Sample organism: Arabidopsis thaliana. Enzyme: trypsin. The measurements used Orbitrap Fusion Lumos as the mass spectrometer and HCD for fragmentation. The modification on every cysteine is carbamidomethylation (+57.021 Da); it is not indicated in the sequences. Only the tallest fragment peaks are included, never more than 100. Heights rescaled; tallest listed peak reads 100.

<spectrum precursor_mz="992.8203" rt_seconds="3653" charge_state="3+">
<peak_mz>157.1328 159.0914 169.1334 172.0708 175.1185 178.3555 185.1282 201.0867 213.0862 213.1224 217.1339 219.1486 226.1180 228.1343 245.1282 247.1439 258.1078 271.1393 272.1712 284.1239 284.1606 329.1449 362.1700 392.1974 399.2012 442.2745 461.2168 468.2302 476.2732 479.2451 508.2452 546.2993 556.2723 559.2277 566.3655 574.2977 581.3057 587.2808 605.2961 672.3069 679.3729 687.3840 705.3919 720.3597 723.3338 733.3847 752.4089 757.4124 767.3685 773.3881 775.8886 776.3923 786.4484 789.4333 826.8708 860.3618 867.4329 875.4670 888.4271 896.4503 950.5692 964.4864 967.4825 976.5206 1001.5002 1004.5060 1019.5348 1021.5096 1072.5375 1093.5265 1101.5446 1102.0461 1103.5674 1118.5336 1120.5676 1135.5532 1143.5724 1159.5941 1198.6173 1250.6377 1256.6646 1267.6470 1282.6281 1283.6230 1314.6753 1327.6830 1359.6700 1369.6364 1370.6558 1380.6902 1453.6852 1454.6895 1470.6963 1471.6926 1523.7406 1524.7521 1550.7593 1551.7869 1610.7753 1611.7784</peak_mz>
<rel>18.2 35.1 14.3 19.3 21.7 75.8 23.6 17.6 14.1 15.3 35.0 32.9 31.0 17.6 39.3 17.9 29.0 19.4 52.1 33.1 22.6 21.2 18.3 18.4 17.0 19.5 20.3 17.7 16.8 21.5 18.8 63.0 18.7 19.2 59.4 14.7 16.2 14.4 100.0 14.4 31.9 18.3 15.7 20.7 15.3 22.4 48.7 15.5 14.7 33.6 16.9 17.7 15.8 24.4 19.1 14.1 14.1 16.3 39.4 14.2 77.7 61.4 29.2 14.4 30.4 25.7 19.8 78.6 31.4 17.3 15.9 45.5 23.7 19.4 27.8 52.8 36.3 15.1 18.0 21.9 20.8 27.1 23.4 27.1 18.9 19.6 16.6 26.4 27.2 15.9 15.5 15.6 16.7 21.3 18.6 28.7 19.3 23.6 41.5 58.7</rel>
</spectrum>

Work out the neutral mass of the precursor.
Applying (m/z − 1.00728) × 3 yields 2975.439 Da.

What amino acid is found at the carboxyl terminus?
Arginine (R)

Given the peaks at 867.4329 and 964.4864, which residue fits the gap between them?
For a gap of 97.0535, the match is proline (P), with residue mass 97.0528.

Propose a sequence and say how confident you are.
VFDEAGALDKLEAFTSFNGPDFYGLPR - 0.99

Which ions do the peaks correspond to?
- y9, 1021.5096
- y8, 964.4864
- y10, 1135.5532
- y2, 272.1712
- y6, 752.4089
- a2, 219.1486
- int EAG, 258.1078
- y11 isotope, 1283.6230
- y12, 1369.6364
- y11, 1282.6281
- y1, 175.1185
- y13 isotope, 1471.6926
- int EAGA, 329.1449
- y4, 442.2745
- y10-NH3, 1118.5336
- b3, 362.1700
- b2, 247.1439
- y13, 1470.6963
- b13, 1359.6700
- y13-NH3 isotope, 1454.6895
- y13-NH3, 1453.6852
- b11, 1159.5941
- y7, 867.4329

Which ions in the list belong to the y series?
y1, y2, y4, y6, y7, y8, y9, y10, y11, y12 and y13.

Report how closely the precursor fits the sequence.
The m/z calculates to 992.8187, so the error is +1.7 ppm.